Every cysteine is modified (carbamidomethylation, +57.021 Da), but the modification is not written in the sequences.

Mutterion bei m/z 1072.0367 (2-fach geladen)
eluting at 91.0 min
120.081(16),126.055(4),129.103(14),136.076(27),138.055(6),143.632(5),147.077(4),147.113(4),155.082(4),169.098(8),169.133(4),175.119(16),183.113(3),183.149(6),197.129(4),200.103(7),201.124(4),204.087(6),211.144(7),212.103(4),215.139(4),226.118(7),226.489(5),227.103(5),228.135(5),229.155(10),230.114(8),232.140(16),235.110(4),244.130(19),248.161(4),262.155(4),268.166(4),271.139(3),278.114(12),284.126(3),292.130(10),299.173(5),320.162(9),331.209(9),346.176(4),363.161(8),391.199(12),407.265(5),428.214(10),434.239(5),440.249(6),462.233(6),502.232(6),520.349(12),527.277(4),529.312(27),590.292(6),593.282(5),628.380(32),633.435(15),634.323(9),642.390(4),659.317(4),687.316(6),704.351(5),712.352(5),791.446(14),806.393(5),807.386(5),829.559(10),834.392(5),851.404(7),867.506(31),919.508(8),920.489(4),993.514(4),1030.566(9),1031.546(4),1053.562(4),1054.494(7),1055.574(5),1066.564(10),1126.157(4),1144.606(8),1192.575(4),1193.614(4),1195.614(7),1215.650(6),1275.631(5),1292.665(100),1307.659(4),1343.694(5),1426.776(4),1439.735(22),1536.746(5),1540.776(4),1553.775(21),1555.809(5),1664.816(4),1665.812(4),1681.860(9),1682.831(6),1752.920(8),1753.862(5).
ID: VGYAAQNFPEFQYPSIVGR
Certainty: very strong
Competing matches: none
Modifications: none | Molecular formula: C100H143N25O28 | Theoretical neutral mass: 2142.0534 Da | Mass error: +2.5 ppm | Matched intensity: 49% | Bond coverage: 14 of 18 | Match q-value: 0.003 | Precursor neutral mass: 2142.059 Da | Order taken from the database: V1-Y3, P14-I16
Fragment annotation: {"175.119": "y1+", "232.140": "y2+", "331.209": "y3+", "628.380": "y6+", "791.446": "y7+", "919.508": "y8+", "1066.564": "y9+", "1195.614": "y10+", "1292.665": "y11+", "1439.735": "y12+", "1553.775": "y13+", "320.162": "b3+", "391.199": "b4+", "462.233": "b5+", "590.292": "b6+", "851.404": "b8+", "1275.631": "y11-NH3+", "1536.746": "y13-NH3+", "1664.816": "y14-NH3+", "687.316": "b7-NH3+", "834.392": "b8-NH3+", "129.103": "a2+", "434.239": "a5+", "183.113": "int. SI-H2O", "200.103": "int. AQ", "201.124": "int. SI", "227.103": "int. PE", "235.110": "int. YA", "271.139": "int. AAQ", "292.130": "int. QY", "502.232": "int. PEFQ", "120.081": "F immonium", "136.076": "Y immonium", "1665.812": "y14-NH3+ isotope"}

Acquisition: The biological material was derived from Sporothrix sp. Proteolytic enzyme: trypsin. The fragmentation method was HCD, and the measurements were made on Orbitrap Exploris 480.